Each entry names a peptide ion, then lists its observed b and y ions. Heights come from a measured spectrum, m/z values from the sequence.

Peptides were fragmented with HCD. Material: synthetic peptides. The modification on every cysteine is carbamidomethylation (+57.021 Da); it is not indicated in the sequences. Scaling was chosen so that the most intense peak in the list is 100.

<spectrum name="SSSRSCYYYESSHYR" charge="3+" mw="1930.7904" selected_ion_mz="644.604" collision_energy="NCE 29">
<peak_mz>175.1190 238.1242 325.1562 333.1372 338.1823 389.6776 414.6689 471.2092 475.2412 496.2005 552.7409 562.2732 649.3052 665.2672 778.3478 828.3305 879.3705 922.8865 941.4112 991.3938 1104.4745 1154.4572 1283.4998</peak_mz>
<int>20.0 6.0 16.0 5.0 16.0 9.0 11.0 18.0 11.0 6.0 7.0 36.0 100.0 29.0 82.0 76.0 10.0 9.0 82.0 73.0 20.0 13.0 9.0</int>
<ann>"y1" "y3²⁺" "y5²⁺" "b6²⁺" "y2" "y6²⁺" "b7²⁺" "y7²⁺" "y3" "b8²⁺" "y8²⁺" "y4" "y5" "b6" "y6" "b7" "y13²⁺" "y14²⁺" "y7" "b8" "y8" "b9" "b10"</ann>
</spectrum>

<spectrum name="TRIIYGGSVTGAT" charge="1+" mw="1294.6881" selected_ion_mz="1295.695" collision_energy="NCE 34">
<peak_mz>258.1561 349.1718 371.2401 484.3242 647.3875 761.4304 812.3785 848.4625 1048.5786 1105.6000 1176.6372 1194.6477</peak_mz>
<int>20.0 7.0 7.0 13.0 10.0 6.0 6.0 7.0 5.0 7.0 15.0 100.0</int>
<ann>"b2" "y4" "b3" "b4" "b5" "b7" "y9" "b8" "b10" "b11" "b12" "y12"</ann>
</spectrum>

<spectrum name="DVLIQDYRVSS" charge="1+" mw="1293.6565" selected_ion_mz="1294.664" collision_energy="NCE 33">
<peak_mz>215.1026 328.1867 441.2708 448.2514 569.3293 611.3148 684.3563 726.3417 847.4196 854.4003 967.4843 1003.5208 1080.5684 1102.5891 1179.6368 1189.6212</peak_mz>
<int>13.0 28.0 8.0 4.0 2.0 100.0 4.0 4.0 1.0 3.0 2.0 11.0 2.0 2.0 32.0 4.0</int>
<ann>"b2" "b3" "b4" "y4" "b5" "y5" "b6" "y6" "b7" "y7" "y8" "b8" "y9" "b9" "y10" "b10"</ann>
</spectrum>

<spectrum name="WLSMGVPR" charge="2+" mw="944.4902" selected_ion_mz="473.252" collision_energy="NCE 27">
<peak_mz>272.1717 300.1707 387.2027 428.2616 559.3021 646.3341 759.4182</peak_mz>
<int>55.0 13.0 4.0 13.0 10.0 100.0 16.0</int>
<ann>"y2" "b2" "b3" "y4" "y5" "y6" "y7"</ann>
</spectrum>

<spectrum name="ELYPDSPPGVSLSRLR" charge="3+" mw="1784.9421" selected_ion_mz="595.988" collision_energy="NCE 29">
<peak_mz>175.1190 243.1339 406.1973 492.8011 541.3275 584.8435 642.3569 690.8834 772.4150</peak_mz>
<int>2.0 19.0 2.0 3.0 14.0 47.0 16.0 100.0 17.0</int>
<ann>"y1" "b2" "b3" "y9²⁺" "y10²⁺" "y11²⁺" "y12²⁺" "y13²⁺" "y14²⁺"</ann>
</spectrum>

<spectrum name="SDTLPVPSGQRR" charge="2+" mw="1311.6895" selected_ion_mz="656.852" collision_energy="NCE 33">
<peak_mz>175.1190 203.0663 304.1139 350.6961 417.1980 448.7567 505.2987 514.2507 516.3001 555.8226 613.3192 700.3849 799.4533 896.5061 1138.5851</peak_mz>
<int>15.0 5.0 34.0 15.0 4.0 42.0 9.0 4.0 2.0 100.0 4.0 19.0 2.0 25.0 3.0</int>
<ann>"y1" "b2" "b3" "y6²⁺" "b4" "y8²⁺" "y9²⁺" "b5" "y4" "y10²⁺" "b6" "y6" "y7" "y8" "b11"</ann>
</spectrum>

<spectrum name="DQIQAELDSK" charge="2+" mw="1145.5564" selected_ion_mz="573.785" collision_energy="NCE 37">
<peak_mz>147.1128 234.1448 244.0928 349.1718 357.1768 462.2558 556.2725 591.2985 662.3356 790.3941 903.4782</peak_mz>
<int>9.0 45.0 100.0 21.0 7.0 20.0 2.0 14.0 35.0 17.0 19.0</int>
<ann>"y1" "y2" "b2" "y3" "b3" "y4" "b5" "y5" "y6" "y7" "y8"</ann>
</spectrum>

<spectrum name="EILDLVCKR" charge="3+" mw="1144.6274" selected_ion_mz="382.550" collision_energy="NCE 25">
<peak_mz>175.1190 232.1259 243.1339 281.6601 303.2139 338.2021 395.7156 452.2577 463.2446 508.7997 562.3130 675.3970 790.4240</peak_mz>
<int>2.0 2.0 1.0 9.0 2.0 36.0 74.0 100.0 21.0 1.0 21.0 10.0 8.0</int>
<ann>"y1" "y3²⁺" "b2" "y4²⁺" "y2" "y5²⁺" "y6²⁺" "y7²⁺" "y3" "y8²⁺" "y4" "y5" "y6"</ann>
</spectrum>

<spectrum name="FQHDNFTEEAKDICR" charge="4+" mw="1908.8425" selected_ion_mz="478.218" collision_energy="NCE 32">
<peak_mz>175.1190 264.6137 276.1343 321.6352 335.1496 346.1814 381.7000 395.1694 413.1932 423.5362 445.6932 446.2213 448.2337 510.2145 510.7426 528.2201 545.5791 561.2664 563.2606 634.8006 642.2631 674.3018 691.3556 691.8221 731.8153 749.3356 762.3927 789.3315 891.4353 1019.4218 1020.4778 1121.5255</peak_mz>
<int>16.0 2.0 6.0 7.0 23.0 21.0 36.0 4.0 10.0 2.0 3.0 22.0 45.0 2.0 49.0 13.0 9.0 77.0 100.0 11.0 32.0 4.0 34.0 4.0 2.0 8.0 33.0 12.0 17.0 2.0 3.0 2.0</int>
<ann>"y1" "b4²⁺" "b2" "b5²⁺" "y2" "y5²⁺" "y6²⁺" "b6²⁺" "b3" "y10³⁺" "b7²⁺" "y7²⁺" "y3" "b8²⁺" "y8²⁺" "b4" "y13³⁺" "y9²⁺" "y4" "y10²⁺" "b5" "b11²⁺" "y5" "y11²⁺" "b12²⁺" "y12²⁺" "y6" "b6" "y7" "b8" "y8" "y9"</ann>
</spectrum>

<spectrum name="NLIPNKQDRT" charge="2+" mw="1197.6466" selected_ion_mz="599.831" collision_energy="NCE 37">
<peak_mz>120.0655 228.1343 276.1666 341.2183 381.1987 391.1936 429.7250 486.2671 519.2521 647.3471 761.3900 858.4428 971.5269</peak_mz>
<int>2.0 38.0 9.0 12.0 2.0 1.0 16.0 3.0 4.0 5.0 6.0 100.0 9.0</int>
<ann>"y1" "b2" "y2" "b3" "y6²⁺" "y3" "y7²⁺" "y8²⁺" "y4" "y5" "y6" "y7" "y8"</ann>
</spectrum>

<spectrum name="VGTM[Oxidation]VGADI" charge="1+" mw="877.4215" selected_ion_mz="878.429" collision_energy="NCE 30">
<peak_mz>258.1448 405.1802 474.2558 504.2487 632.3073 747.3342</peak_mz>
<int>25.0 100.0 15.0 27.0 14.0 18.0</int>
<ann>"b3" "b4" "y5" "b5" "b7" "b8"</ann>
</spectrum>

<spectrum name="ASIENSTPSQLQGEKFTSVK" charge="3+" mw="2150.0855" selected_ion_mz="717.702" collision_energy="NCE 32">
<peak_mz>147.1128 159.0764 246.1812 272.1605 333.2133 401.2031 434.2609 515.2460 568.8192 581.3293 632.8484 676.3644 709.4243 724.8908 775.4147 818.9307 838.4669 859.4232 875.9521 895.4883 940.4734 997.0154 1023.5469 1136.6310 1264.6896 1351.7216 1448.7744</peak_mz>
<int>14.0 7.0 5.0 4.0 7.0 6.0 7.0 2.0 4.0 6.0 4.0 8.0 5.0 100.0 30.0 16.0 2.0 3.0 25.0 19.0 26.0 4.0 15.0 12.0 4.0 4.0 19.0</int>
<ann>"y1" "b2" "y2" "b3" "y3" "b4" "y4" "b5" "y10²⁺" "y5" "y11²⁺" "y12²⁺" "y6" "y13²⁺" "y14²⁺" "y15²⁺" "y7" "b16²⁺" "y16²⁺" "y8" "y17²⁺" "y18²⁺" "y9" "y10" "y11" "y12" "y13"</ann>
</spectrum>

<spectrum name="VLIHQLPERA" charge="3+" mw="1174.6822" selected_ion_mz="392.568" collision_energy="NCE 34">
<peak_mz>213.1598 236.6293 246.1561 375.1987 425.7301 463.3027 472.2514 482.2722 538.8142 585.3355 591.3613 713.3940 850.4530</peak_mz>
<int>11.0 9.0 17.0 8.0 78.0 3.0 100.0 5.0 2.0 61.0 3.0 95.0 23.0</int>
<ann>"b2" "y4²⁺" "y2" "y3" "y7²⁺" "b4" "y4" "y8²⁺" "y9²⁺" "y5" "b5" "y6" "y7"</ann>
</spectrum>